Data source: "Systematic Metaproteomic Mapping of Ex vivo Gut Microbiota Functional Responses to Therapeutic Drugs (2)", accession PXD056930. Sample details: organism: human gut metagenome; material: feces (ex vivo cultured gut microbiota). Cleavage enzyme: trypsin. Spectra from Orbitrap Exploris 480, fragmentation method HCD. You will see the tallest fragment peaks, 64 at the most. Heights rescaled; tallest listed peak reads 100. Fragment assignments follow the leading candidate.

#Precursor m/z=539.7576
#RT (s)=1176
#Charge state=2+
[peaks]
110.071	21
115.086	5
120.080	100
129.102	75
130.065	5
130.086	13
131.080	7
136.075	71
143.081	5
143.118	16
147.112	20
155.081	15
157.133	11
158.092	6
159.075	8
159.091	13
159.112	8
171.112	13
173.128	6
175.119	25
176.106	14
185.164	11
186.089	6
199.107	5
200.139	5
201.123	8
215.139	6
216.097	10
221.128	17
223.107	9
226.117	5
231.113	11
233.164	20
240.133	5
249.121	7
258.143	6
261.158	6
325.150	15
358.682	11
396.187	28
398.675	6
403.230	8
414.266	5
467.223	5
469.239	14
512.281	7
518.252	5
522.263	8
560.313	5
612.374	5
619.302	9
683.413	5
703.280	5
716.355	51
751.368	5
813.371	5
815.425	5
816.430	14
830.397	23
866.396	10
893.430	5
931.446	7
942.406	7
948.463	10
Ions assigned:
120.080: imm(F)
158.092: y1-NH3
175.119: y1
221.128: a2
231.113: b2-H2O
249.121: b2
358.682: y6^2+
403.230: y3
518.252: y4
619.302: y5
716.355: y6
813.371: y7-NH3
830.397: y7
931.446: y8
Putative peptide: FTNPTDVER - probable
Chemical formula: C46H71N13O17
Calculated mass: 1077.5091 Da
Precursor mass error: -7.8 ppm
Matched intensity: 33%
Bond coverage: 7 of 8
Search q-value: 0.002
Peptide ends: one end was not made by the enzyme
Stretches of unproven order: V7-E8